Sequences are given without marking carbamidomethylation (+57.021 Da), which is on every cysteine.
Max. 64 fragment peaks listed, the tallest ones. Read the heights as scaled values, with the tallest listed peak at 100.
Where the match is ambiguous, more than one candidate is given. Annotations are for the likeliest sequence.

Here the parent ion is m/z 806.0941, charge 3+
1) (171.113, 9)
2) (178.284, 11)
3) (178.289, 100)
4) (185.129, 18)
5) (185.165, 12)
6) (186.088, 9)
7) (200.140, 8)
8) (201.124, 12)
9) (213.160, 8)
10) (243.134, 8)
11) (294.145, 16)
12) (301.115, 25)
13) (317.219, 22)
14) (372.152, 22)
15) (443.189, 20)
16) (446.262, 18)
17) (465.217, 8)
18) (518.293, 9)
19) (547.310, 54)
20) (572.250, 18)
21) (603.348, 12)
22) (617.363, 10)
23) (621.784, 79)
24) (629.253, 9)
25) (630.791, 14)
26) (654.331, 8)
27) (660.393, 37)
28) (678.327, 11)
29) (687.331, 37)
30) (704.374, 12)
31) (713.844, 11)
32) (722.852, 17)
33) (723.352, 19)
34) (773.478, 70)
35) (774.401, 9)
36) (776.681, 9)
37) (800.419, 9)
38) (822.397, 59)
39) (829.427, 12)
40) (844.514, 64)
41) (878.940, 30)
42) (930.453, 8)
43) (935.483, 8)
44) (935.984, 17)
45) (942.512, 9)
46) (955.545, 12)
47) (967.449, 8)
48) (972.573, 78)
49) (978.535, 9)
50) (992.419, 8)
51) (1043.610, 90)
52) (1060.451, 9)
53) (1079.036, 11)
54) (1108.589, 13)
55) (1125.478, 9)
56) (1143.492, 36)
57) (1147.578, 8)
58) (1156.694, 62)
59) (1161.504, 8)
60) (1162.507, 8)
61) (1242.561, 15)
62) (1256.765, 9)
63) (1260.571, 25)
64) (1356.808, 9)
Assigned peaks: none
Matches: unidentified
Precursor neutral mass: 2415.260 Da

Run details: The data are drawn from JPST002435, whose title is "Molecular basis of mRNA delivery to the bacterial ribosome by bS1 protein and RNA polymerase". The sample comes from Escherichia coli. Recorded for this sample: fraction: peptide SEC fraction 8. Proteolysis: trypsin. Acquisition: HCD on Orbitrap Fusion Lumos.